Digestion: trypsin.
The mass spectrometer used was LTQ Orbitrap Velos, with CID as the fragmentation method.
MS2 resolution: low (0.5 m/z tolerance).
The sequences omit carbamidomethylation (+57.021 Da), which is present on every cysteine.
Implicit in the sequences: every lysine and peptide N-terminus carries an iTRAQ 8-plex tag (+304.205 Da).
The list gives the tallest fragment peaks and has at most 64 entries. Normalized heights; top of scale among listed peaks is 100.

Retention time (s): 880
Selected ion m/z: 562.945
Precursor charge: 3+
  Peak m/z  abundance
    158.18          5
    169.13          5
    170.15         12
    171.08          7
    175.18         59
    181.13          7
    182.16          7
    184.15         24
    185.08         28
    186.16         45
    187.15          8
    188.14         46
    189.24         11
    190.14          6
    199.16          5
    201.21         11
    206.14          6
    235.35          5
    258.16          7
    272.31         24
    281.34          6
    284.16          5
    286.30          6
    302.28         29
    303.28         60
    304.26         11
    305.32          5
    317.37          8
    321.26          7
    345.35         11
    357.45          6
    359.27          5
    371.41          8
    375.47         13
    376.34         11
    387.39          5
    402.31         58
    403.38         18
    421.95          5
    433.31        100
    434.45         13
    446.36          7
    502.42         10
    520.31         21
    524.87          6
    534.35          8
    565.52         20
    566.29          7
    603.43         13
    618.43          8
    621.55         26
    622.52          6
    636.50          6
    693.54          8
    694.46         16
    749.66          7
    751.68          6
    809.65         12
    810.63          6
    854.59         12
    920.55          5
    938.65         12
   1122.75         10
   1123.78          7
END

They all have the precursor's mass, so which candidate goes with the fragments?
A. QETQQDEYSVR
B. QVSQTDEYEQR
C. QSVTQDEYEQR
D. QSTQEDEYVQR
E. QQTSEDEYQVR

It's D: QSTQEDEYVQR. Matched b and y fragment ions: 3 for A, 4 for B, 5 for C, 13 for D and 10 for E.

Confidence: 0.99
Labelled peaks: 433.31 is b1+ | 303.28 is y2+ | 175.18 is y1+ | 402.31 is y3+ | 621.55 is b3+ | 520.31 is b2+ | 565.52 is y4+ | 403.38 is y3+ isotope | 694.46 is y5+ | 375.47 is b4++ | 434.45 is b1+ isotope | 603.43 is b3-H2O+ | 809.65 is y6+ | 938.65 is y7+ | 502.42 is b2-H2O+ | 1122.75 is b7+ | 749.66 is b4+ | 1123.78 is b7+ isotope | 622.52 is b3+ isotope | 810.63 is y6+ isotope | 524.87 is y8-H2O++ | 286.30 is y2-NH3+ | 920.55 is y7-H2O+ | 158.18 is y1-NH3+